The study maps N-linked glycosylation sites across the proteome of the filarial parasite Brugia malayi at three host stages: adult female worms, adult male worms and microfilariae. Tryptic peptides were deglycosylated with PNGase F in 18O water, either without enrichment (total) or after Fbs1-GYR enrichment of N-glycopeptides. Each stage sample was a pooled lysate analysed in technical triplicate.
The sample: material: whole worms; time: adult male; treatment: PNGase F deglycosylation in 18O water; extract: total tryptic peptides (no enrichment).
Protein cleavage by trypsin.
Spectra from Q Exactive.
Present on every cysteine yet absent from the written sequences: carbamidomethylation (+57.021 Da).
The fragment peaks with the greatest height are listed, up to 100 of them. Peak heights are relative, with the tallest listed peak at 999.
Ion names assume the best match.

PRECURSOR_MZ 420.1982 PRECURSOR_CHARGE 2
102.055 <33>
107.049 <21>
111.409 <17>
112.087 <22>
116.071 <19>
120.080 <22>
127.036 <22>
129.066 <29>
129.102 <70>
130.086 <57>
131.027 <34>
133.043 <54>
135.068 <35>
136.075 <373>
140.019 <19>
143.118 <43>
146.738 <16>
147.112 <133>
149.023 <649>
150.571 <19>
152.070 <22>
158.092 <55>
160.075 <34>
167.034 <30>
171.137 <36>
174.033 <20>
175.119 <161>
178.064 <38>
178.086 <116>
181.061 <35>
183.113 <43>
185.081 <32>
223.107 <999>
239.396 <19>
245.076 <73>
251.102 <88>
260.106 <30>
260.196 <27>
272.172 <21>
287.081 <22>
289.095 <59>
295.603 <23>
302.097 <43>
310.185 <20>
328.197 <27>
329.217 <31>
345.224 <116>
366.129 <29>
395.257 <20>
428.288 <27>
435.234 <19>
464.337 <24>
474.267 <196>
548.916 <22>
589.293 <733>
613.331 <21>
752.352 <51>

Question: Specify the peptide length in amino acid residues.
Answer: It has 7 residues.

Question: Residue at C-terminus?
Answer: R (arginine).

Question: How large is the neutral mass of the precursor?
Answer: A neutral mass of 838.382 Da follows from (m/z − 1.00728) × 2.

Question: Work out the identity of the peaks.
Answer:
m/z 175.119: y_1
m/z 345.224: y_3
m/z 474.267: y_4
m/z 589.293: y_5
m/z 752.352: y_6
m/z 251.102: b_2
m/z 366.129: b_3
m/z 158.092: y_1-17
m/z 328.197: y_3-17
m/z 223.107: a_2
m/z 245.076: internal DE
m/z 302.097: internal DEG
m/z 102.055: imm(E)
m/z 112.087: imm(R-17)
m/z 136.075: imm(Y)

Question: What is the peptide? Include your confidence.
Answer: SYDEGIR
Reliability: secure, 98%
Competing matches: n/a

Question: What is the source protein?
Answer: Bm9712 (Bm9712, A0A0J9XSY9), residues 216 to 222.

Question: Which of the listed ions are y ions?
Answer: y1, y3, y4, y5 and y6.